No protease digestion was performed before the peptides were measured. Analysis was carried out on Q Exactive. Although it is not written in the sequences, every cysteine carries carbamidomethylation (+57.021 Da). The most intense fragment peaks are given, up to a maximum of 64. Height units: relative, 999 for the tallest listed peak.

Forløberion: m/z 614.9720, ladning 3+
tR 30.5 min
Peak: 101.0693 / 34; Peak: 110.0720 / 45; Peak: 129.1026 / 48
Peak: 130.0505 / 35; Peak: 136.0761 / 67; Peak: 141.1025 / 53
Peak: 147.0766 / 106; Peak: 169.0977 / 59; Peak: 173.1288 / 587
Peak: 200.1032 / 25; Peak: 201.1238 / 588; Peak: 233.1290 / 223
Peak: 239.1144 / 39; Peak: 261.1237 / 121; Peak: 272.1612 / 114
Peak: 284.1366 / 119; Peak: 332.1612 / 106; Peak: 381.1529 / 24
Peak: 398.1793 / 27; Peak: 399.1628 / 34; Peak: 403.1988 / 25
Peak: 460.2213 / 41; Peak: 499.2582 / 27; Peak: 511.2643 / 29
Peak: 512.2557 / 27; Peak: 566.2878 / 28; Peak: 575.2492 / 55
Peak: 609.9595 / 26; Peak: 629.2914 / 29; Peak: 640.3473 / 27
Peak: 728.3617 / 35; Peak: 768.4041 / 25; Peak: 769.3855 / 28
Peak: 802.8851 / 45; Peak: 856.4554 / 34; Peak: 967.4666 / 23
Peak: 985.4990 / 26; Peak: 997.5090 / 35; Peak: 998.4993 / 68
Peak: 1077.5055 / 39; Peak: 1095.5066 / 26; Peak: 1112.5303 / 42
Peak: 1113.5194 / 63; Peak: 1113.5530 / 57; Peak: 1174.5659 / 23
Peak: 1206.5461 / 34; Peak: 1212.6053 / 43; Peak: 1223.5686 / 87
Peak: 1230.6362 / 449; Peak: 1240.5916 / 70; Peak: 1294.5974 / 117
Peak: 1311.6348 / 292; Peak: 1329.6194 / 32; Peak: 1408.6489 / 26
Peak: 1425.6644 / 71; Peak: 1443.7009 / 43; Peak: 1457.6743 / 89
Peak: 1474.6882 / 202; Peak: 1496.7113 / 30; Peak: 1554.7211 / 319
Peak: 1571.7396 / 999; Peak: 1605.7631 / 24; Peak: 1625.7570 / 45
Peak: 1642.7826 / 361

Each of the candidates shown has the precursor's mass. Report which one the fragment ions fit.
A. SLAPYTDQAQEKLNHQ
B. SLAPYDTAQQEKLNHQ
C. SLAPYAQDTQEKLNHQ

C.

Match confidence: confident
Peak identities: 147.08 y1 | 284.14 y2 | 398.18 y3 | 511.26 y4 | 768.40 y6 | 997.51 y8 | 499.26 y8++ | 1112.53 y9 | 1240.59 y10 | 1311.63 y11 | 1474.69 y12 | 1571.74 y13 | 1642.78 y14 | 201.12 b2 | 272.16 b3 | 130.05 y1-NH3 | 381.15 y3-NH3 | 1095.51 y9-NH3 | 1223.57 y10-NH3 | 1294.60 y11-NH3 | 1457.67 y12-NH3 | 1554.72 y13-NH3 | 1625.76 y14-NH3 | 173.13 a2 | 141.10 int. AP-CO | 169.10 int. AP | 200.10 int. AQ | 233.13 int. PY-CO | 261.12 int. PY | 332.16 int. APY | 403.20 int. APYA | 460.22 int. PYAQ | 575.25 int. PYAQD | 110.07 imm(H) | 136.08 imm(Y)